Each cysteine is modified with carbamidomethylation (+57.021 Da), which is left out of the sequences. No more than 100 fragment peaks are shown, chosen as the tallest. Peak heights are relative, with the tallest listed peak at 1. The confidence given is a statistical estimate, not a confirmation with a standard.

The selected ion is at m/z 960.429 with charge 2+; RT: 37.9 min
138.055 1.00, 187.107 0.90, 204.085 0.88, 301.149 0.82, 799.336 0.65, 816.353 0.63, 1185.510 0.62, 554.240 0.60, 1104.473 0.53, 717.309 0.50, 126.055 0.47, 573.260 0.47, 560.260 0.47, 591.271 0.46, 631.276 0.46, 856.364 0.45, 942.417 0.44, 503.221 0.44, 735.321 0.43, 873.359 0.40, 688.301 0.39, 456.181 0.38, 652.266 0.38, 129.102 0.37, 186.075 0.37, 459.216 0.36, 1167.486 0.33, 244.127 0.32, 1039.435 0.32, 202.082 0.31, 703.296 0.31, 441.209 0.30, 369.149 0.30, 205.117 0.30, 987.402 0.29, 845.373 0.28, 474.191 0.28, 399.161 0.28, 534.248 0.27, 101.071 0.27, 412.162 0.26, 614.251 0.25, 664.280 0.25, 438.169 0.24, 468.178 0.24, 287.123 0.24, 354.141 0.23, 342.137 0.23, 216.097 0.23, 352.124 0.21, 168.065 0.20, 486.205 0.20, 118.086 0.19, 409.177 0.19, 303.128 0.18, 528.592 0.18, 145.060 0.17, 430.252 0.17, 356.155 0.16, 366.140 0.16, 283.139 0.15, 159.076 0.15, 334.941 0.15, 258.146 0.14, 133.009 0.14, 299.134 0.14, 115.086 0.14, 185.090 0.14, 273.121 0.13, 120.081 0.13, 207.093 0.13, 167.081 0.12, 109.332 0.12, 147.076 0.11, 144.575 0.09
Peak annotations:
m/z 118.086: y1 +V
m/z 205.117: y2 +S
m/z 534.248: y7
m/z 591.271: y8 +G
m/z 735.321: y10 +GS
m/z 1104.473: y14
m/z 503.221: b5
m/z 631.276: b6 +Q
m/z 688.301: b7 +G
m/z 816.353: b9 +GA
m/z 1185.510: b13
m/z 187.107: y2-H2O
m/z 244.127: y3-H2O
m/z 301.149: y4-H2O
m/z 459.216: y6-H2O
m/z 573.260: y8-H2O
m/z 717.309: y10-H2O
m/z 845.373: y11-H2O
m/z 614.251: b6-NH3
m/z 799.336: b9-NH3
m/z 856.364: b10-NH3
m/z 145.060: internal SG
m/z 159.076: internal GT
m/z 167.081: internal PS-H2O
m/z 185.090: internal PS
m/z 202.082: internal GSG
m/z 216.097: internal SQ
m/z 283.139: internal GAGP
m/z 303.128: internal TGGS
m/z 356.155: internal PSGN
m/z 101.071: immonium Q
m/z 120.081: immonium F
Suggested sequence: FPSGNQGGAGPSQGSGGGTGGSV (90%)
Mods: none
Calculated monoisotopic mass: 1918.8405 Da
Intensity explained: 48%
Cleavages seen: 9 of 22
Species: Mus musculus
Measured neutral mass: 1918.843 Da

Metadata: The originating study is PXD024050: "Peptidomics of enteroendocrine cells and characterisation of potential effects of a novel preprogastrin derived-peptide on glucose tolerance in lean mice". The sample originates from Mus musculus. Take into account that no protease digestion was applied to these peptides. Instrument | Q Exactive.